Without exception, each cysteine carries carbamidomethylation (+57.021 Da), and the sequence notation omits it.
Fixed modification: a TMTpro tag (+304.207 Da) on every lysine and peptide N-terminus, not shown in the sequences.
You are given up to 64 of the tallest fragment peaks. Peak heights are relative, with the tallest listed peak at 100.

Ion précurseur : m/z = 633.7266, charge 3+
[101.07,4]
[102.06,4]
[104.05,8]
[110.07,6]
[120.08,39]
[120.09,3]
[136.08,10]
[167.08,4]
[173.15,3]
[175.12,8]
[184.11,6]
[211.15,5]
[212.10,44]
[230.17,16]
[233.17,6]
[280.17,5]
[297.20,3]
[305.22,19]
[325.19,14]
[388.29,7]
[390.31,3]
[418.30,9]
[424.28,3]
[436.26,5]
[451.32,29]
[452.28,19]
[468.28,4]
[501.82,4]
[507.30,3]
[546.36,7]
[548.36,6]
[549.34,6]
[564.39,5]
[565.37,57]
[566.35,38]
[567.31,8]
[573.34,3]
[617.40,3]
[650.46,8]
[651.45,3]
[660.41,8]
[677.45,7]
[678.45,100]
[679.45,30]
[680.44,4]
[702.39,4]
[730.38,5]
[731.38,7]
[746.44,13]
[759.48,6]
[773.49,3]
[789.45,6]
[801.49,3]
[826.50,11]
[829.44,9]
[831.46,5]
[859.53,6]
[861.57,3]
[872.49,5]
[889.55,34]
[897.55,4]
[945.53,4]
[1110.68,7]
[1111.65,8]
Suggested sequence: FLIPNLAFIDK
How sure: 0.99
Competing matches: none
Molecular formula: C80[13C]14H149N15[15N]4O21 | Calculated monoisotopic mass: 1898.1527 Da | Error: +2.8 ppm | Intensity explained: 59% | Cleavages seen: 8 of 10 | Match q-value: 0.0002 | Source protein: Protein NipSnap homolog 3B (Nipsnap3b, Q9CQE1) | Residues: 113-123 | Species: Mus musculus | Order not fixed by the main ion series: P4-N5, F8-I9
Labelled peaks: {"120.08": "imm. F", "184.11": "internal PN-CO", "211.15": "internal IP", "212.10": "internal PN", "305.22": "whole tag", "325.19": "internal IPN", "424.28": "a1", "451.32": "y1", "452.28": "b1", "565.37": "b2", "566.35": "y2", "650.46": "a3", "678.45": "b3", "826.50": "y4", "889.55": "b5", "897.55": "y5"}

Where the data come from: The sample was obtained from Mus musculus. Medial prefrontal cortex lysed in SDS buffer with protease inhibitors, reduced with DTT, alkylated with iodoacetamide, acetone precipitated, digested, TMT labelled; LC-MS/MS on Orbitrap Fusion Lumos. The sample: material: medial prefrontal cortex. Cleaved with trypsin. Mass spectrometer: Orbitrap Fusion Lumos.